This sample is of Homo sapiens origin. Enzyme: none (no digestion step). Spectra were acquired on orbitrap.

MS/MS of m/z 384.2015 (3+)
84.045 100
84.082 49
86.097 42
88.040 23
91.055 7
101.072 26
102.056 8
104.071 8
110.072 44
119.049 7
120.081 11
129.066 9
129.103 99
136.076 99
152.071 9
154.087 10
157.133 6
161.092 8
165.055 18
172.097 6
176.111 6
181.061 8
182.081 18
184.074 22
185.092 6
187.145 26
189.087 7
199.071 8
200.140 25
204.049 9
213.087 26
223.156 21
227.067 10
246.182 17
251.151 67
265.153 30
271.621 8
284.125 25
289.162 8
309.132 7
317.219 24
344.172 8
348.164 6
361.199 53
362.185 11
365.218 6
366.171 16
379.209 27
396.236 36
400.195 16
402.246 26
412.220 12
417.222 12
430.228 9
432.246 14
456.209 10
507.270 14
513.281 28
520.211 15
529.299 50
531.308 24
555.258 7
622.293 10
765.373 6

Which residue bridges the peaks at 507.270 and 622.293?
Measured gap 115.023 versus residue mass 115.027: a match to aspartate (D).

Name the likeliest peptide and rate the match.
HLQQDPDAKV, 0.99

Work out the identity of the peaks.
{"84.045": "imm Q-NH3", "84.082": "imm K-NH3", "86.097": "imm L/I", "88.040": "imm D", "101.072": "imm Q", "110.072": "imm H", "223.156": "a2", "246.182": "y2", "251.151": "b2", "265.153": "y5^2+", "284.125": "int. PDA", "317.219": "y3", "361.199": "b3-H2O", "362.185": "b3-NH3", "379.209": "b3", "412.220": "int. PDAK", "432.246": "y4", "507.270": "b4", "529.299": "y5", "622.293": "b5"}

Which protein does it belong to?
S-adenosylmethionine synthase isoform type-2 (MAT2A, P31153), residues 45 to 54.

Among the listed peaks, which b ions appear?
b2, b3, b4 and b5.

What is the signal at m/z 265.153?
At m/z 265.153 the ion is y5^2+, which denotes the last 5 residues (PDAKV), charge 2+.

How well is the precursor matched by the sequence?
Taking 384.1999 as the calculated m/z, the error equals +4.2 ppm.